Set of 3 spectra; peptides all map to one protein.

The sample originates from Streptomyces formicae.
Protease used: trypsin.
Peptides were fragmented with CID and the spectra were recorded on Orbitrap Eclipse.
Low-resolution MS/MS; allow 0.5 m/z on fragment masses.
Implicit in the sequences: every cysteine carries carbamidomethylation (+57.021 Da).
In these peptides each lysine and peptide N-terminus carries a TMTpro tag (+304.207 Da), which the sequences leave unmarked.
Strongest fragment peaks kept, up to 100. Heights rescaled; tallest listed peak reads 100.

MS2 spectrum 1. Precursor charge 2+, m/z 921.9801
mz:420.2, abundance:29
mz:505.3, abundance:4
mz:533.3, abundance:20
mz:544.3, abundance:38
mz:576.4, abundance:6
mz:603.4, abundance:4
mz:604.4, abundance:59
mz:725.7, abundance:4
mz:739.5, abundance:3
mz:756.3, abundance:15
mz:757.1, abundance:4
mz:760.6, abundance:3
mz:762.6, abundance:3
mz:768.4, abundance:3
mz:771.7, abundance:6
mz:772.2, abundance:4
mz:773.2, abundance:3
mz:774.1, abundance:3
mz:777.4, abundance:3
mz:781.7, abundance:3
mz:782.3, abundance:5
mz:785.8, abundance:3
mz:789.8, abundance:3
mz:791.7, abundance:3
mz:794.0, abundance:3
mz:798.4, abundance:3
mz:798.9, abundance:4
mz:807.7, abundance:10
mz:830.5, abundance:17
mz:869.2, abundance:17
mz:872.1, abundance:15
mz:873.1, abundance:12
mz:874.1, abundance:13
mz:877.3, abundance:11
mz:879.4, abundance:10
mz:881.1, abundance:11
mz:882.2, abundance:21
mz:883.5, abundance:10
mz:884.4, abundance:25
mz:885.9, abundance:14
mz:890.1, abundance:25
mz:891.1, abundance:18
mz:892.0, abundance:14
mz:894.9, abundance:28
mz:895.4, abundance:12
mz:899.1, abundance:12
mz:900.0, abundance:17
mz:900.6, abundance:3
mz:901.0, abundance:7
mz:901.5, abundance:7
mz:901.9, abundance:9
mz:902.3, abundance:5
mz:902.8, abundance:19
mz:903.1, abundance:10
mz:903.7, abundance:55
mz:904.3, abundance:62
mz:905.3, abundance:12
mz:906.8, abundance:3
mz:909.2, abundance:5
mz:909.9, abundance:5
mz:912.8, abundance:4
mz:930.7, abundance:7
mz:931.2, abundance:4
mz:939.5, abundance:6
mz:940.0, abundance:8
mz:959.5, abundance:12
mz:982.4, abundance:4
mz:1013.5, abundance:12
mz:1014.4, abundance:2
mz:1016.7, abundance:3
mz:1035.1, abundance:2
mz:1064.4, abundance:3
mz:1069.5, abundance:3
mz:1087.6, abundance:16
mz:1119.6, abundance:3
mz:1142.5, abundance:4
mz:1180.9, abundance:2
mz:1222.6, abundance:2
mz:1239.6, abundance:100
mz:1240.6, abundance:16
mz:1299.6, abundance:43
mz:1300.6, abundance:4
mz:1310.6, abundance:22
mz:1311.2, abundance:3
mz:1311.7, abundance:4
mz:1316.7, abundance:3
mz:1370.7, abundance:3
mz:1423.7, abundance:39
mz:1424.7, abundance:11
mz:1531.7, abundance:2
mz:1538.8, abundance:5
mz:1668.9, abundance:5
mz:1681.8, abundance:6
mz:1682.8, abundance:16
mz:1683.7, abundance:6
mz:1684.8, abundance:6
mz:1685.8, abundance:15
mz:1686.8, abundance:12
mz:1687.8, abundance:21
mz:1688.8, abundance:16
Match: DLAPEEGAPDAAQVR
How sure: very high, 99%
Could also be: none close
Annotation: 420.2 is b_1 | 505.3 is a_2 | 533.3 is b_2 | 544.3 is y_5 | 576.4 is a_3 | 604.4 is b_3 | 756.3 is y_7 | 830.5 is b_5 | 884.4 is y_9 | 959.5 is b_6 | 1013.5 is y_10 | 1014.4 is y_10 isotope | 1069.5 is b_8-18 | 1087.6 is b_8 | 1142.5 is y_11 | 1222.6 is y_12-17 | 1239.6 is y_12 | 1240.6 is y_12 isotope | 1299.6 is b_10 | 1300.6 is b_10 isotope | 1310.6 is y_13 | 1370.7 is b_11 | 1423.7 is y_14 | 1424.7 is y_14 isotope | 1668.9 is b_14

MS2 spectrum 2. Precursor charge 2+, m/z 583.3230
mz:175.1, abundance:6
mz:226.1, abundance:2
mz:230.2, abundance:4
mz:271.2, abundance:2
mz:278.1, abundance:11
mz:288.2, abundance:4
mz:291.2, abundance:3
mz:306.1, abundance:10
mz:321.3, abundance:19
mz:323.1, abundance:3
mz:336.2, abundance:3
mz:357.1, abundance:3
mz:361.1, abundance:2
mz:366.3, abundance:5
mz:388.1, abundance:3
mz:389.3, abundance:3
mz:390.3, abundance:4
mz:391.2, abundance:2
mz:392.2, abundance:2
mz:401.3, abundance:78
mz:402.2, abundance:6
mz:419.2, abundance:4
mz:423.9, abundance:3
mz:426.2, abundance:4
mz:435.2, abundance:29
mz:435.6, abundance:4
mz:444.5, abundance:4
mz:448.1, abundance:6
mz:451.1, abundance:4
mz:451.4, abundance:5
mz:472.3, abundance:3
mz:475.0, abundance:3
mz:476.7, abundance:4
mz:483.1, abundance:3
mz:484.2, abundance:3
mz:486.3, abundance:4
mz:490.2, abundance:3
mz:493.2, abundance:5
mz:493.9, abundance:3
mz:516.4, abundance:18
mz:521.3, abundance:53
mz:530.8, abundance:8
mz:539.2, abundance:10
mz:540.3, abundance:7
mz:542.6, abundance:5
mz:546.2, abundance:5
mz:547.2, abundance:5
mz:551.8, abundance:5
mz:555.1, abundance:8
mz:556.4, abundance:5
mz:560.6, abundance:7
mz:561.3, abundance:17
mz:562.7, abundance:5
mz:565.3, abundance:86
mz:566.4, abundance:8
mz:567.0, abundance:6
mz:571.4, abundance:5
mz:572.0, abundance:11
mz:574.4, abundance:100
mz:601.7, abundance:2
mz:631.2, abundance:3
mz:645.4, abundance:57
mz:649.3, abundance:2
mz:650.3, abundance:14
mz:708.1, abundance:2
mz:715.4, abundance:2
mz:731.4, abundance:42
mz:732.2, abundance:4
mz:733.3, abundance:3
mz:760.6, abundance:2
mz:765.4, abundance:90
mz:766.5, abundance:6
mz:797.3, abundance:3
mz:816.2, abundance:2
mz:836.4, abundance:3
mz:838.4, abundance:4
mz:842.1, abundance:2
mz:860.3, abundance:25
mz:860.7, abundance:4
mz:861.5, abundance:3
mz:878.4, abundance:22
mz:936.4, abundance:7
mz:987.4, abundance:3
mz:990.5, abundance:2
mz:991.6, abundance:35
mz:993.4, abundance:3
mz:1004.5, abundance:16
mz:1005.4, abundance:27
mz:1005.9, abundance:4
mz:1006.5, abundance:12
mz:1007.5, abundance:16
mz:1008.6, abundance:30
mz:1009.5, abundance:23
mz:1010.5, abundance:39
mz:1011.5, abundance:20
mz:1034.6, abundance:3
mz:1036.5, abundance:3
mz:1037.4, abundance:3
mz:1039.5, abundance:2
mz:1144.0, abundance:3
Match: TDEDLIR
How sure: very high, 99%
Could also be: none close
Annotation: 175.1 is y_1 | 271.2 is y_2-17 | 288.2 is y_2 | 401.3 is y_3 | 402.2 is y_3 isotope | 516.4 is y_4 | 521.3 is b_2 | 574.4 is precursor-18(2+) | 645.4 is y_5 | 650.3 is b_3 | 765.4 is b_4 | 766.5 is b_4 isotope | 878.4 is b_5 | 991.6 is b_6

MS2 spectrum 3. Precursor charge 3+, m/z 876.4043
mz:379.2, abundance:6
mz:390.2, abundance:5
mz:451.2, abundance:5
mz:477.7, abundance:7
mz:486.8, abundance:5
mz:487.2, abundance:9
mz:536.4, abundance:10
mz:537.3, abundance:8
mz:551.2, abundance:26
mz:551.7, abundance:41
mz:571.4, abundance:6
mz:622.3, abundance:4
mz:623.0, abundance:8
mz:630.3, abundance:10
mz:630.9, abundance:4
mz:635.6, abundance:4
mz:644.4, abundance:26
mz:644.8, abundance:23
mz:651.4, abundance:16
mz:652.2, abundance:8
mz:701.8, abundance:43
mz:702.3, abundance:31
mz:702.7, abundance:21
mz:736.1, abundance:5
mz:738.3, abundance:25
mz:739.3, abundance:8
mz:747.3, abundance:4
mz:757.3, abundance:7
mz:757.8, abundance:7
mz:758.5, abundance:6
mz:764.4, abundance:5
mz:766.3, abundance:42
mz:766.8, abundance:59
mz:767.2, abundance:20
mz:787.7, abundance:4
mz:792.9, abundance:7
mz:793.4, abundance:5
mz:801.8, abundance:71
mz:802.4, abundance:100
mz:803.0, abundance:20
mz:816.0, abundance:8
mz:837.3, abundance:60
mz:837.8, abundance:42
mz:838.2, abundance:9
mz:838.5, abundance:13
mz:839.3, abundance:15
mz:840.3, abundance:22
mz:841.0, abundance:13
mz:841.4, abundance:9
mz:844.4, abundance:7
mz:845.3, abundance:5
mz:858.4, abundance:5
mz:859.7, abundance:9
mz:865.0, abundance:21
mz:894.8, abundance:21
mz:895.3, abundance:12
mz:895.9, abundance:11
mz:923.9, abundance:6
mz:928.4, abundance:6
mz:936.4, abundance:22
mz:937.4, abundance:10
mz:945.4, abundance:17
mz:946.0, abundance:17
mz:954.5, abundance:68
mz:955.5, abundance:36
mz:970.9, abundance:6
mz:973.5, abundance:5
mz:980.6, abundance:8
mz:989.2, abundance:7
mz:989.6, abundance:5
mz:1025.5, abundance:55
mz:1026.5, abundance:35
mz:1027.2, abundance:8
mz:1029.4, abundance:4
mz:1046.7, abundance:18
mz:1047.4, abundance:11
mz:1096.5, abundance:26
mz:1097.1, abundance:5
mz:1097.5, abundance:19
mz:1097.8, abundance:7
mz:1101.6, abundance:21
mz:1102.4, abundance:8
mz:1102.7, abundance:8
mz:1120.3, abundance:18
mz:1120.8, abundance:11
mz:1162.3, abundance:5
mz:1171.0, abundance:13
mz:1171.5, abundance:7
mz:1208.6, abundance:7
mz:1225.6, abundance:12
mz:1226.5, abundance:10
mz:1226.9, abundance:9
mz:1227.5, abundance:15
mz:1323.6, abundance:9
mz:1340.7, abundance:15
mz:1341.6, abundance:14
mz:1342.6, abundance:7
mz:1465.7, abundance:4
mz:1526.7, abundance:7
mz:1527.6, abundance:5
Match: HEWSQEWDEAADTSDFTLR
How sure: very high, 99%
Could also be: none close
Annotation: 379.2 is b_3(2+) | 486.8 is b_5(2+) | 536.4 is y_4 | 551.7 is b_6(2+) | 571.4 is b_2 | 644.4 is b_7(2+) | 651.4 is y_5 | 652.2 is y_5 isotope | 701.8 is b_8(2+) | 738.3 is y_6 | 739.3 is y_6 isotope | 766.8 is b_9(2+) | 792.9 is b_10-18(2+) | 801.8 is b_10(2+) | 837.3 is b_11(2+) | 839.3 is y_7 | 844.4 is b_4 | 894.8 is b_12(2+) | 945.4 is b_13(2+) | 954.5 is y_8 | 955.5 is y_8 isotope | 1025.5 is y_9 | 1026.5 is y_9 isotope | 1046.7 is b_15(2+) | 1096.5 is y_10 | 1101.6 is b_6 | 1102.4 is b_6 isotope | 1120.3 is b_16(2+) | 1225.6 is y_11 | 1226.5 is y_11 isotope | 1227.5 is b_18(2+) | 1323.6 is y_12-17 | 1340.7 is y_12 | 1341.6 is y_12 isotope | 1526.7 is y_13 | 1527.6 is y_13 isotope

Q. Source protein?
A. Transcriptional regulator, ArsR family (KY5_3076, A0A291Q9I3).

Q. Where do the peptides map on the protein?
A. TDEDLIR (93-99), HEWSQEWDEAADTSDFTLR (132-150), DLAPEEGAPDAAQVR (172-186).

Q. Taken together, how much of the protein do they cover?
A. The peptides include 41 of the 201 residues of the protein (20%).